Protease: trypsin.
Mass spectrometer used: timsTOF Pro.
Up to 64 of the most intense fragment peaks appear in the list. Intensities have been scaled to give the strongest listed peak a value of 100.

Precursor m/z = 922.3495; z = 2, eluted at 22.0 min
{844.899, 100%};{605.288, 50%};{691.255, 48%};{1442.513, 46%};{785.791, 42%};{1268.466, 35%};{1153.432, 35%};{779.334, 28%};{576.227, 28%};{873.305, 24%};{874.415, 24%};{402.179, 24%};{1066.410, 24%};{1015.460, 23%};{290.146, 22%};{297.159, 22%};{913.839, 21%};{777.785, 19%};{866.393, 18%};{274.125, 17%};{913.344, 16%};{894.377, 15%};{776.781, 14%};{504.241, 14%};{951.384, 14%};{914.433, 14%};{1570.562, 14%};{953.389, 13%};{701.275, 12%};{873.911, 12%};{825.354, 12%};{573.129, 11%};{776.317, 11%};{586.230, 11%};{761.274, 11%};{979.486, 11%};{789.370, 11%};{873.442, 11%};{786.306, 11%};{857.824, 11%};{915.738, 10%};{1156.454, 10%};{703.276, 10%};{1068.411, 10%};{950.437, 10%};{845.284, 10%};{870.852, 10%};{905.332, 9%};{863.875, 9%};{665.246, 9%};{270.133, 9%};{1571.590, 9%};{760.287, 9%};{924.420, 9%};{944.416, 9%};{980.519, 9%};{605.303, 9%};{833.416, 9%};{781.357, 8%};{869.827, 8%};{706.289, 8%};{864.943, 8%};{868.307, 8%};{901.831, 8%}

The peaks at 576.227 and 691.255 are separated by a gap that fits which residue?
With a residue mass of 115.027, aspartate (D) matches the gap of 115.028.

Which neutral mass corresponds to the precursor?
With 1.00728 as the proton mass, (m/z − 1.00728) × 2 = 1842.684 Da.

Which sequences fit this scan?
* VC(+71.04)QC(+71.04)DSN(+0.98)GDC(+71.04)TDVDR: almost certain, 99%

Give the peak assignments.
274.13: b2, 290.15: y2, 402.18: b3, 504.24: y4, 576.23: b4, 605.29: y5, 691.26: b5, 776.78: y13-H2O^2, 779.33: y6, 785.79: y13^2, 913.34: p-H2O^2, 913.84: p-NH3^2, 951.38: y8, 1066.41: y9, 1153.43: y10, 1268.47: y11, 1442.51: y12, 1570.56: y13